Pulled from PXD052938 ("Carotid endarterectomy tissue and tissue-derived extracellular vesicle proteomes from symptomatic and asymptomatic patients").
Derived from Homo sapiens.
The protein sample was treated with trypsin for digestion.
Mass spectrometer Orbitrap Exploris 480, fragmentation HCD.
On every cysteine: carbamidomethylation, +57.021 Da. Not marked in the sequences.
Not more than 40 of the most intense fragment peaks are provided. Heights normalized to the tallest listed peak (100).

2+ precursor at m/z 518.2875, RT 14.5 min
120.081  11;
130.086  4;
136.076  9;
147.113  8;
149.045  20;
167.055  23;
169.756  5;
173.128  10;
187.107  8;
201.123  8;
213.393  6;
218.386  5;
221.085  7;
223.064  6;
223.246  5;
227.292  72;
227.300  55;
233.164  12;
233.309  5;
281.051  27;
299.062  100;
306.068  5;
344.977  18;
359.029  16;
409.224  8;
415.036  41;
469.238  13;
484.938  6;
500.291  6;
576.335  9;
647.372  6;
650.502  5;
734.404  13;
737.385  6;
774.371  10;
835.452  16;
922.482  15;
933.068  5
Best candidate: ISTSATTNLK
Probability: 99%
Precursor mass error: -0.3 ppm; Source protein: Apolipoprotein B-100 (APOB, P04114); Position in protein: 1652-1661; Species: Homo sapiens; Peptide ends: one end was not made by the enzyme; Stretches of unproven order: T6-L9
Labelled peaks:
120.081  11 <unassigned>;
130.086  4 <y_1-NH3>;
136.076  9 <unassigned>;
147.113  8 <y_1>;
149.045  20 <unassigned>;
167.055  23 <unassigned>;
169.756  5 <unassigned>;
173.128  10 <a_2>;
187.107  8 <unassigned>;
201.123  8 <b_2>;
213.393  6 <unassigned>;
218.386  5 <unassigned>;
221.085  7 <unassigned>;
223.064  6 <unassigned>;
223.246  5 <unassigned>;
227.292  72 <unassigned>;
227.300  55 <unassigned>;
233.164  12 <unassigned>;
233.309  5 <unassigned>;
281.051  27 <unassigned>;
299.062  100 <unassigned>;
306.068  5 <unassigned>;
344.977  18 <unassigned>;
359.029  16 <unassigned>;
409.224  8 <y_8-H2O^2+>;
415.036  41 <unassigned>;
469.238  13 <unassigned>;
484.938  6 <unassigned>;
500.291  6 <unassigned>;
576.335  9 <y_5>;
647.372  6 <y_6>;
650.502  5 <unassigned>;
734.404  13 <y_7>;
737.385  6 <unassigned>;
774.371  10 <unassigned>;
835.452  16 <y_8>;
922.482  15 <y_9>;
933.068  5 <unassigned>